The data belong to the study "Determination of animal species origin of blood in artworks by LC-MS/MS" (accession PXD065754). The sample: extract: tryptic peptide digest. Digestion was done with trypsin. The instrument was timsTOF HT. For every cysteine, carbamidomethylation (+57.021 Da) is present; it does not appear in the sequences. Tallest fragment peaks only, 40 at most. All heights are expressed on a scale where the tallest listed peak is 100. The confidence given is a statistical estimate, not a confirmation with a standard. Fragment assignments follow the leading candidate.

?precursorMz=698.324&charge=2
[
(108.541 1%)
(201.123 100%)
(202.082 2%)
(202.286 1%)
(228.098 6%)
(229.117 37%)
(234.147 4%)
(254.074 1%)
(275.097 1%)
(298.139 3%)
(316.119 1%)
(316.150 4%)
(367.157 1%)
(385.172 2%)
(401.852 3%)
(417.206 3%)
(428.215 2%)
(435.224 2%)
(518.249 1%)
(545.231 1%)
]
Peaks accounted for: [(234.147, "y2 +SK"), (435.224, "y4 +SN"), (201.123, "b2 +SL"), (316.150, "b3 +D"), (417.206, "b4 +T"), (298.139, "b3-H2O"), (202.082, "int(SN)")]
Leading candidate: SLDTDDGTRSNSK
Estimated probability: 90%
Also possible: none in contention
Chemical formula: C53H90N18O26
Monoisotopic mass: 1394.6274 Da
Backbone bonds with an ion: 5 of 12
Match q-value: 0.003
Protein match: C2 domain-containing protein (SYT9, A0ABI7ZES2)
Position in protein: 207-219
Organism: Felis catus
Neutral mass: 1394.633 Da
Order not fixed by the main ion series: S1-L2, D5-R9, S10-N11, S12-K13